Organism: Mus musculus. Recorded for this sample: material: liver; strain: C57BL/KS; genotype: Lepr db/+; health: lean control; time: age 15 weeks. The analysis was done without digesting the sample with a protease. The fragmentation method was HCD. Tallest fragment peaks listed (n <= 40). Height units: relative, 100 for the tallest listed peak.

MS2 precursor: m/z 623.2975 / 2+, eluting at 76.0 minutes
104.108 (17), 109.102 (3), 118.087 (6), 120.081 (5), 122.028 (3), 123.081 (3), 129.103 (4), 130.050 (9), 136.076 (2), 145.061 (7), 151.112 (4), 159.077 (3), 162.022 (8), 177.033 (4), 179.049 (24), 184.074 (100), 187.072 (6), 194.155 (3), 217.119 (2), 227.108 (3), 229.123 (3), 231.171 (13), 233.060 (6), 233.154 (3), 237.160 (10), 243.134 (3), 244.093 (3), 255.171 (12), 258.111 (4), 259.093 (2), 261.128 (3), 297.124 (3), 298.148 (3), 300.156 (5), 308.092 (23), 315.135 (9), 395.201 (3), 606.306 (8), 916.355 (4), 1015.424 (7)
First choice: DALEEEDNVLV
Match confidence: 90%
Not ruled out: n/a
PTMs: none | Formula: C52H84N12O23 | Monoisotopic mass: 1244.5772 Da | Precursor error: +2.6 ppm | Matched intensity: 13%
Fragment annotation: {"118.09": "y1", "159.08": "a2", "187.07": "b2", "231.17": "y2", "300.16": "b3", "916.36": "b8", "1015.42": "b9"}